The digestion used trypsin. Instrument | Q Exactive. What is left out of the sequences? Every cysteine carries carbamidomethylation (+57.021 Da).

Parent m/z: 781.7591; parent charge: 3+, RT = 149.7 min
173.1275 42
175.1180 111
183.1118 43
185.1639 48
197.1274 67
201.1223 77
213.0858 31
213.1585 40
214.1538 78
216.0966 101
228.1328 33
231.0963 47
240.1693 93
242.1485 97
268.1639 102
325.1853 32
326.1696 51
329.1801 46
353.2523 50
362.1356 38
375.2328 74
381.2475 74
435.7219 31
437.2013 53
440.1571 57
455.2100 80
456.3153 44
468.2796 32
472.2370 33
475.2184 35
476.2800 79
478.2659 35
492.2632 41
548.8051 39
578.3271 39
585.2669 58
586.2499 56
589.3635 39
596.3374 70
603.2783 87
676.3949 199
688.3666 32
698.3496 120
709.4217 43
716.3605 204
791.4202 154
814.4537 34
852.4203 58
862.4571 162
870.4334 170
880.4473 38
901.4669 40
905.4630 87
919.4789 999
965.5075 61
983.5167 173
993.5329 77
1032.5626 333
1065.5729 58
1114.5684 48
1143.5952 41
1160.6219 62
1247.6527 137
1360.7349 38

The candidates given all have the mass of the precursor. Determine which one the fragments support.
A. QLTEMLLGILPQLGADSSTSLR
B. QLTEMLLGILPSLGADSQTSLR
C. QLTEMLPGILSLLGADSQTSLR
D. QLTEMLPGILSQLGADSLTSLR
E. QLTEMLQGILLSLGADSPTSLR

D, QLTEMLPGILSQLGADSLTSLR.

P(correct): 99%
Ions assigned: 919.4789 y9; 1032.5626 y10; 716.3605 b6; 676.3949 y6; 983.5167 b9; 870.4334 b8; 862.4571 y8; 791.4202 y7; 1247.6527 y12; 698.3496 b6-H2O; 175.1180 y1; 268.1639 LPG internal; 216.0966 SQ internal; 242.1485 b2; 603.2783 b5; 455.2100 b4-NH3; 476.2800 y4; 214.1538 a2; 201.1223 LS internal; 381.2475 LPGI internal; 375.2328 y3; 596.3374 PGILSQ internal; 1160.6219 y11; 965.5075 b9-H2O; 852.4203 b8-H2O; 585.2669 b5-H2O; 586.2499 b5-NH3; 326.1696 b3-NH3; 231.0963 TE internal; 329.1801 LSQ internal; 183.1118 LS-H2O internal; 173.1275 LS-CO internal; 1143.5952 y11-NH3; 901.4669 y9-H2O; 589.3635 y5; 362.1356 TEM internal; 1360.7349 y13; 475.2184 LTEM internal; 814.4537 y16²⁺; 472.2370 b4; 325.1853 b3-H2O; 468.2796 PGILS internal; 688.3666 a6; 213.0858 TE-H2O internal